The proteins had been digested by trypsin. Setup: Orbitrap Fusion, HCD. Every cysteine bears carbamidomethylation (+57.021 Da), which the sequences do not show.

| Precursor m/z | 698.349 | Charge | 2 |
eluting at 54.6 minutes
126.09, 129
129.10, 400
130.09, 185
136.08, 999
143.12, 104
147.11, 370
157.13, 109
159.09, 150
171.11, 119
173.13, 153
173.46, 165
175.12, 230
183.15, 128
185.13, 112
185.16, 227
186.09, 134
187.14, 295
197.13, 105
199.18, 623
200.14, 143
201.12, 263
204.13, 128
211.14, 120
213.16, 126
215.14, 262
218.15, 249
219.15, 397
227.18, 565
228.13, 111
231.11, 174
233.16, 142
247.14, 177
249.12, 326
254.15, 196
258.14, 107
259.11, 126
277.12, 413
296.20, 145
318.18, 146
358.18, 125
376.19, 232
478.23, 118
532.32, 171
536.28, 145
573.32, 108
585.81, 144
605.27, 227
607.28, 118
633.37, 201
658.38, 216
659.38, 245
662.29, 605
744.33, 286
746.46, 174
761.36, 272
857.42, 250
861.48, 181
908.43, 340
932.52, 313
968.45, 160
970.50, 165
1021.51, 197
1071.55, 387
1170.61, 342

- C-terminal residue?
  The residue is arginine (R).

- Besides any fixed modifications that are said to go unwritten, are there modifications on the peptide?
  Modifications to report: none.

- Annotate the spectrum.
  136.08 is imm. Y, 932.52 is y8, 175.12 is y1, 633.37 is y5, 861.48 is y7, 746.46 is y6, 532.32 is y4

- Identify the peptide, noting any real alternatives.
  {"YGDGAADITPLFR": "probable", "YGDGAADLTPLFR": "outside chance"}
Another precursor seems to contribute: ILVTLLHEMEAK (2+, m/z 698.90): 147.11 is y1, 218.15 is y2, 227.18 is b2, 478.23 is y4, 607.28 is y5, 744.33 is y6, 857.42 is y7, 970.50 is y8, 1071.55 is y9, 1170.61 is y10